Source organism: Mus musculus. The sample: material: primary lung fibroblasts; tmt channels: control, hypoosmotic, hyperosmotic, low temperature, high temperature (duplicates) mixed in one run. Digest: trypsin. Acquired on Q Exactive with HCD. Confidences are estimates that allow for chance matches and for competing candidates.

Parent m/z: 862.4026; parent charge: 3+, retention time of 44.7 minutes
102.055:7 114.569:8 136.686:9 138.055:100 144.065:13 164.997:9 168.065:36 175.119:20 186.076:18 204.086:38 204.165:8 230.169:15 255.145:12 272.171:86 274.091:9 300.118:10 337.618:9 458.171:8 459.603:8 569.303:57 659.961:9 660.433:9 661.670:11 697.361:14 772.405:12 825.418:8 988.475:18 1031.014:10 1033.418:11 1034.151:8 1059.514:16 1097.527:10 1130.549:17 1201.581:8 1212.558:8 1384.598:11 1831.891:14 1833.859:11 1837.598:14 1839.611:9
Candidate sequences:
#1 (+42.01)-ADADK(+229.16)SEAAAGDDGSQQQPAEPR, 0.99
Share of listed intensity explained: 46%
Protein's organism: Mus musculus
Precursor neutral mass: 2584.186 Da
Stretches of unproven order: A1-A3, D4-K5, S6-E7, G11-D12, G14-Q16, P19-E21
Annotation:
272.171	y2
569.303	y5
175.119	y1
988.475	b7
1130.549	b9
1059.514	b8
230.169	whole tag
697.361	y6
772.405	b5
255.145	y2-NH3
1384.598	y13
300.118	b3
1097.527	y10
825.418	y7
1212.558	y11
1201.581	b10
102.055	Imm-E